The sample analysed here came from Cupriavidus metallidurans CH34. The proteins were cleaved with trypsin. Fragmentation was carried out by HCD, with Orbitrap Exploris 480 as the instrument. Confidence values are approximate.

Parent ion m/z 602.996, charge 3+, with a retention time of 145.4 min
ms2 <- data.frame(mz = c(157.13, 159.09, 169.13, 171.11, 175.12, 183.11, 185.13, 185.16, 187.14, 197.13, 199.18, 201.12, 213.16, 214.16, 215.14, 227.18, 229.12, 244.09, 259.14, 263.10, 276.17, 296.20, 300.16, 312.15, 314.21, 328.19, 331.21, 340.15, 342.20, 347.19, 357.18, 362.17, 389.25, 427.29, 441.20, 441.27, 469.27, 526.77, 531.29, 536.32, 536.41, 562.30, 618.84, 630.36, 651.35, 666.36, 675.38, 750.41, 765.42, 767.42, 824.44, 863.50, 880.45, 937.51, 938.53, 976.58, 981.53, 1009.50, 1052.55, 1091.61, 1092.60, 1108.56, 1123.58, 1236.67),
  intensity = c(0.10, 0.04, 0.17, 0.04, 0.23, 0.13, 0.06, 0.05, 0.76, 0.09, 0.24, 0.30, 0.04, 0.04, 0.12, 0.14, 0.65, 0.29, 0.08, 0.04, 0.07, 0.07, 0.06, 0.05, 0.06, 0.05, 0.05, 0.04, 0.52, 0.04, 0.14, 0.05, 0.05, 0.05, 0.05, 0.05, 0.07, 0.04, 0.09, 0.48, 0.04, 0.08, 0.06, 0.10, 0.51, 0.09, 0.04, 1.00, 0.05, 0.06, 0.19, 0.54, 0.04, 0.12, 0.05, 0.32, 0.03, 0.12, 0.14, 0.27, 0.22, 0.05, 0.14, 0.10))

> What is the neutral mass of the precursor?
A neutral mass of 1805.966 Da follows from (m/z − 1.00728) × 3.

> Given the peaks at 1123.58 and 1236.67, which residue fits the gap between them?
Spacing 113.09 -> leucine or isoleucine (L/I), residue mass 113.08.

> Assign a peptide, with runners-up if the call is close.
TLDQILADLGHVAEGVR [0.99]

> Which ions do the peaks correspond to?
a2 (187.14), y1 (175.12), y8 (824.44), y11 (1123.58), y10 (1052.55), int(LDQ) (357.18), b2 (215.14), y9 (937.51), y12 (1236.67), y6 (630.36), y5 (531.29), b2-H2O (197.13), y11++ (562.30), y9++ (469.27), y12++ (618.84), int(LAD) (300.16), y7 (767.42), b3-H2O (312.15), y3 (331.21), b4-NH3 (441.20), y10++ (526.77), y13++ (675.38)
Further peaks fit a co-eluting peptide: IDLLVDFLTR (2+), giving b2 (229.12), y2 (276.17), b3 (342.20), y3 (389.25), y4 (536.32), y5 (651.35), y6 (750.41), y7 (863.50), y8 (976.58), y9 (1091.61)